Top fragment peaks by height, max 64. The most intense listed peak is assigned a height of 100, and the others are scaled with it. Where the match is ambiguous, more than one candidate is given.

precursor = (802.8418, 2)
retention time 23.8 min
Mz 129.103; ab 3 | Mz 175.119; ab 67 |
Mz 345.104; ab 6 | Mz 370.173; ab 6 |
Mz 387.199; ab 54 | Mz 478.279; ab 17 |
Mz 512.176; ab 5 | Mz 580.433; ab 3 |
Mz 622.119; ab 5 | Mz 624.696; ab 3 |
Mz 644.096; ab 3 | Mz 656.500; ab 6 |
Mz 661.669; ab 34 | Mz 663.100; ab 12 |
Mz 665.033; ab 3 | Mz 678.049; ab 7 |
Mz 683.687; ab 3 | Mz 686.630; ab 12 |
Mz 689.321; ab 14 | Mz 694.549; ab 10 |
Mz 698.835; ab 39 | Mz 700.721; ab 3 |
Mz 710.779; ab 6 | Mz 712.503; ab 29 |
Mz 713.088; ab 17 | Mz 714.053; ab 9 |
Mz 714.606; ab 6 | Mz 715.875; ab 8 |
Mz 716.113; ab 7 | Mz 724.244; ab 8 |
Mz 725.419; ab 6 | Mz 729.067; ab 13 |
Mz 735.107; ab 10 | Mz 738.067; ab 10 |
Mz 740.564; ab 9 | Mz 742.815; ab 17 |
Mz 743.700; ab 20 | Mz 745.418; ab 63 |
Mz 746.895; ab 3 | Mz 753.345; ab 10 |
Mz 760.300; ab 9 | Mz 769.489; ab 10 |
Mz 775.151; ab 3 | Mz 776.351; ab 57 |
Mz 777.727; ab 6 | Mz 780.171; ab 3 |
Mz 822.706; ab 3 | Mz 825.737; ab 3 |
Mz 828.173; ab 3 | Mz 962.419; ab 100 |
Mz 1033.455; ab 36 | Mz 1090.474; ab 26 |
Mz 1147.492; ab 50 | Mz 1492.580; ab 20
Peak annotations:
ion	m/z
y1	175.119
y3	387.199
y6	689.321
y7	776.351
y9	962.419
y10	1033.455
y11	1090.474
y12	1147.492
y3-NH3	370.173
internal GDGD	345.104
Shortlist:
- IGDGDGGAGESSSQPDR (very strong)
Mods: none
Molecular formula: C61H97N21O30
Precursor error: -1.2 ppm
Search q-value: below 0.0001
Neutral mass: 1603.669 Da
Order not shown by the fragments: I1-D5, G9-E10, S12-Q14, P15-D16

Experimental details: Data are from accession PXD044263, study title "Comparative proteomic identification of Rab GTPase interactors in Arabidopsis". This one is from Arabidopsis thaliana. Sample details: strain: Col-0; material: roots; treatment: naphthyl acetic acid; dose: 5 µM; time: 3 days after treatment (17 days growth); medium: 0.3x Murashige and Skoog, 1% sucrose, liquid; extract: anti-GFP co-immunoprecipitation of crosslinked microsomes. Enzyme: trypsin. The data come from Q Exactive.